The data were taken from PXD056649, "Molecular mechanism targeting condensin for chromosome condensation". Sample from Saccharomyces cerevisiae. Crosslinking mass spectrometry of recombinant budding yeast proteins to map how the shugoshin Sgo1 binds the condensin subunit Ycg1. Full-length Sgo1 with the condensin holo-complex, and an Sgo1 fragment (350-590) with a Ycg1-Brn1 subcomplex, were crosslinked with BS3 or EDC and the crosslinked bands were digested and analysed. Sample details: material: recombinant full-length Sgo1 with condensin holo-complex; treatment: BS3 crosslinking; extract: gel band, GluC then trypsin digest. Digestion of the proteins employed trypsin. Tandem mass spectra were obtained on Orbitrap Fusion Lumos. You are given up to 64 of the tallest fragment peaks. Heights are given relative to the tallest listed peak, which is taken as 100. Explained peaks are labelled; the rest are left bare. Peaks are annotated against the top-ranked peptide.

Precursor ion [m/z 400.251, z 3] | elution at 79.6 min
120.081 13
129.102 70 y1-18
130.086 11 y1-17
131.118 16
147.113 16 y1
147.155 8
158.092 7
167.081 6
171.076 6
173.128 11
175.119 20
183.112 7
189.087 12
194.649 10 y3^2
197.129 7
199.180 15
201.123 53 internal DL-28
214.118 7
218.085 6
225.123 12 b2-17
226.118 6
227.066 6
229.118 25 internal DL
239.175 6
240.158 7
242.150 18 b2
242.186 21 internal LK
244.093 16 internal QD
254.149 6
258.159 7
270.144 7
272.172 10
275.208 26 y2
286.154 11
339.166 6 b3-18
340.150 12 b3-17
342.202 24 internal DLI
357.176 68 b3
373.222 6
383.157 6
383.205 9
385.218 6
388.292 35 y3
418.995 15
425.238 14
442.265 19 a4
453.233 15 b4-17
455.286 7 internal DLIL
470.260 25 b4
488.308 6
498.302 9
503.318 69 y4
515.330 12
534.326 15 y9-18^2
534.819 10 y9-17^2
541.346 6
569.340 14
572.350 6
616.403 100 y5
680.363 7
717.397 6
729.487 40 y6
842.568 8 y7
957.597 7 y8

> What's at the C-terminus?
Lysine, K.

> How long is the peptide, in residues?
The peptide is 10 residues long.

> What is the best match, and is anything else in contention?
LQDLILDLKK (99%)

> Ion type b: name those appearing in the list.
b2, b3 and b4.

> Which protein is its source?
Structural maintenance of chromosomes protein 4 (SMC4, Q12267), residues 610 to 619.

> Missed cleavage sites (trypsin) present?
1 missed, following K9.